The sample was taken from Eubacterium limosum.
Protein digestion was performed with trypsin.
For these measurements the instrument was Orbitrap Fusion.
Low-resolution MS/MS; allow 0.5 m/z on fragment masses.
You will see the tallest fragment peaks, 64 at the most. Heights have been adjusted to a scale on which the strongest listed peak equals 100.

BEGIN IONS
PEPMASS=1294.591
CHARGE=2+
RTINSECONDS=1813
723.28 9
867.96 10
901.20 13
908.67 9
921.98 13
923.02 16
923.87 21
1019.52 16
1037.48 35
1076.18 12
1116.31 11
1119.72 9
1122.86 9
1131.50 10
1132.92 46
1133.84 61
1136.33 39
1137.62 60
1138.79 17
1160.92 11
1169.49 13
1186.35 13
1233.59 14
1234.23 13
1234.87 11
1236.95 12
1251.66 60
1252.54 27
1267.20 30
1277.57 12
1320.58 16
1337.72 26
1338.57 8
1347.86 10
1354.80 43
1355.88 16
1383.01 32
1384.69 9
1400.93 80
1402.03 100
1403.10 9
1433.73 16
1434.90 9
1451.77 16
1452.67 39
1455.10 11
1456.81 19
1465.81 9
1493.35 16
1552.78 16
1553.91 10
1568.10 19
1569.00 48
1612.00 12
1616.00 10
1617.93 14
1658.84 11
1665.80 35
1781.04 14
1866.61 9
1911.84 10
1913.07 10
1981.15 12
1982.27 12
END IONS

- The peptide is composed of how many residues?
  It contains 23 residues.

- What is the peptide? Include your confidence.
  1) AQIHNIMDNVDSITQNADDMTNK (very strong, 99%)

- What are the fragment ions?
  1251.66 is b11 | 1137.62 is y10 | 1452.67 is y13 | 1665.80 is y15 | 1037.48 is b9 | 1252.54 is b11 13C | 1337.72 is y12 | 1138.79 is y10 13C | 1451.77 is b13 | 1019.52 is b9-H2O or y9-NH3 | 1552.78 is b14 | 1320.58 is b12-H2O or y12-NH3 | 1433.73 is b13-H2O | 1233.59 is b11-H2O or y11-NH3 | 1553.91 is b14 13C | 1911.84 is y17 | 1434.90 is b13-H2O 13C | 723.28 is y6 | 1338.57 is y12 13C

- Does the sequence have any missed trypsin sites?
  No missed sites.